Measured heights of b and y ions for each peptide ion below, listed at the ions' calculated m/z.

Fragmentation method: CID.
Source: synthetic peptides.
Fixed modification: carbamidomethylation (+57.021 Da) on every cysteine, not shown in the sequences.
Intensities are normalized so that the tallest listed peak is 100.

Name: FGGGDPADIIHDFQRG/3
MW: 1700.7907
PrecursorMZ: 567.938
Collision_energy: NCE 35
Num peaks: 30
205.0972 10 b2
262.1186 4 b3
319.1401 2 b4
360.1990 1 y3
380.1803 5 y6++
434.1670 28 b5
436.7223 3 y7++
493.2643 14 y8++
507.2674 6 y4
531.2198 22 b6
540.7591 22 b11++
550.7778 22 y9++
586.2964 4 y10++
598.2725 3 b12++
602.2569 2 b7
622.2944 8 y5
634.8228 100 y11++
671.8068 2 b13++
692.3362 20 y12++
717.2839 6 b8
720.8469 29 y13++
735.8361 2 b14++
749.3577 68 y14++
759.3533 13 y6
777.8684 64 y15++
813.8866 5 b15++
830.3679 2 b9
872.4373 4 y7
943.4520 2 b10
985.5214 2 y8

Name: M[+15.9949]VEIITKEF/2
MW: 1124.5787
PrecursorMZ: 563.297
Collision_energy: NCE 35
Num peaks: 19
166.0863 15 y1
247.1111 27 b2
295.1288 14 y2
375.7234 2 y6++
376.1537 37 b3
416.2359 10 b7++
423.2238 26 y3
440.2448 2 y7++
480.7572 100 b8++
489.2378 55 b4
524.2715 51 y4
602.3218 33 b5
637.3555 54 y5
703.3695 27 b6
750.4396 41 y6
831.4645 37 b7
879.4822 52 y7
960.5070 65 b8
978.5506 3 y8

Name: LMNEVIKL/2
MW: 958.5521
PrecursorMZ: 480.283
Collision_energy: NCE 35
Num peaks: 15
245.1318 19 b2
260.1969 31 y2
358.2211 2 y6++
359.1747 6 b3
373.2809 12 y3
414.7360 11 b7++
423.7413 6 y7++
472.3493 12 y4
488.2173 3 b4
587.2858 14 b5
601.3920 9 y5
700.3698 42 b6
715.4349 100 y6
828.4648 15 b7
846.4753 12 y7

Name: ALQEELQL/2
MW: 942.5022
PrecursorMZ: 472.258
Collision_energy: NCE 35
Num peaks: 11
185.1284 4 b2
260.1605 24 y2
313.1870 22 b3
373.2445 49 y3
442.2296 20 b4
502.2871 15 y4
571.2722 56 b5
631.3297 14 y5
684.3563 47 b6
759.3883 5 y6
812.4149 100 b7

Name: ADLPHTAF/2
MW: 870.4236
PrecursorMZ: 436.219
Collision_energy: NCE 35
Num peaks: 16
166.0863 27 y1
187.0713 20 b2
237.1234 2 y2
300.1554 24 b3
338.1711 2 y3
343.1870 47 y6++
353.6796 8 b7++
397.2082 2 b4
400.7005 3 y7++
475.2299 5 y4
534.2671 3 b5
572.2827 100 y5
635.3148 2 b6
685.3668 52 y6
706.3519 39 b7
800.3937 5 y7

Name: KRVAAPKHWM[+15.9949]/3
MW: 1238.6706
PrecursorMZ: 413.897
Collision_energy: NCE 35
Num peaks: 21
166.0532 10 y1
228.1581 1 b4++
263.6766 6 b5++
312.2030 2 b6++
352.1326 22 y2
357.6732 31 y5++
376.2505 6 b7++
384.2718 1 b3
393.1918 100 y6++
428.7104 2 y7++
444.7800 13 b8++
455.3089 3 b4
478.2446 1 y8++
489.1915 4 y3
526.3460 16 b5
537.8196 23 b9++
556.2951 2 y9++
617.2864 3 y4
623.3987 2 b6
714.3392 10 y5
751.4937 5 b7

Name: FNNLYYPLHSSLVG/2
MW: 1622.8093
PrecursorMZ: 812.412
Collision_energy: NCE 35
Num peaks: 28
262.1186 5 b2
375.2238 1 y4
376.1616 7 b3
462.2558 2 y5
489.2456 11 b4
581.7877 1 b9++
599.3148 8 y6
624.8348 5 y11++
625.3036 3 b10++
652.3090 20 b5
668.8196 6 b11++
681.8563 1 y12++
712.3988 3 y7
725.3617 51 b12++
738.8777 5 y13++
774.8959 100 b13++
815.3723 2 b6
912.4250 2 b7
972.5149 68 y9
1025.5090 2 b8
1135.5782 48 y10
1162.5680 4 b9
1248.6624 6 y11
1249.6000 5 b10
1336.6321 4 b11
1362.7052 5 y12
1449.7162 12 b12
1476.7482 2 y13

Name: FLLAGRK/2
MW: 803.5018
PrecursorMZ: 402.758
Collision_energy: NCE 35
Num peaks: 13
147.1128 5 y1
261.1598 62 b2
272.6819 20 y5++
303.2139 5 y2
329.7054 24 b6++
360.2354 25 y3
374.2438 39 b3
431.2725 78 y4
445.2809 7 b4
502.3024 2 b5
544.3566 100 y5
657.4406 7 y6
658.4035 6 b6

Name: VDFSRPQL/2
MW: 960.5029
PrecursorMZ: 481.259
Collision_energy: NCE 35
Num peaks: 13
215.1026 40 b2
357.2133 37 y3
362.1711 11 b3
374.2110 31 y6++
415.7114 34 b7++
431.7245 6 y7++
449.2031 7 b4
513.3143 16 y4
600.3464 40 y5
605.3042 34 b5
747.4148 100 y6
830.4155 7 b7
862.4418 14 y7

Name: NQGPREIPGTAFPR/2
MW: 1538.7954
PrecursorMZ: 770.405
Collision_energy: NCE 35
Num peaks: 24
272.1717 11 y2
373.2032 5 y7++
419.2401 11 y3
490.2773 8 y4
525.7700 5 b10++
553.2841 13 b5
561.2885 5 b11++
591.3250 5 y5
620.8435 11 y11++
648.3464 13 y6
649.3542 24 y12++
682.3267 29 b6
683.3491 11 b13++
713.3835 18 y13++
745.3992 100 y7
795.4108 21 b7
858.4832 37 y8
949.4850 3 b9
987.5258 24 y9
1050.5327 5 b10
1121.5698 21 b11
1240.6797 21 y11
1268.6382 55 b12
1365.6909 24 b13

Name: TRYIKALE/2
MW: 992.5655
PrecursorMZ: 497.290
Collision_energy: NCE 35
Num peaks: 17
148.0604 7 y1
258.1561 6 b2
261.1445 27 y2
331.7029 4 b5++
332.1816 4 y3
367.2214 22 b6++
368.7156 1 y6++
421.2194 5 b3
423.7634 100 b7++
446.7662 7 y7++
460.2766 14 y4
534.3035 51 b4
573.3607 3 y5
662.3984 79 b5
733.4355 42 b6
736.4240 6 y6
846.5196 8 b7

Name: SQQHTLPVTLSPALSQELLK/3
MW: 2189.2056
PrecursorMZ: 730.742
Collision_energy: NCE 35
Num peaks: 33
260.1969 4 y2
373.2809 2 y3
446.2378 3 b8++
496.7616 9 b9++
499.7977 78 y9++
502.3235 6 y4
543.3137 14 y10++
553.3036 16 b10++
596.8196 61 b11++
599.8557 5 y11++
630.3821 10 y5
645.3461 4 b12++
650.3796 3 y12++
680.8646 18 b13++
695.3471 9 b6
699.9138 2 y13++
717.4141 25 y6
737.4066 2 b14++
748.4401 3 y14++
780.9227 12 b15++
830.4982 15 y7
844.9520 6 b16++
891.4683 11 b8
901.5353 9 y8
909.4733 9 b17++
966.0153 28 b18++
992.5160 6 b9
998.5881 100 y9
1022.5573 43 b19++
1085.6201 19 y10
1105.6000 8 b10
1192.6321 22 b11
1198.7042 2 y11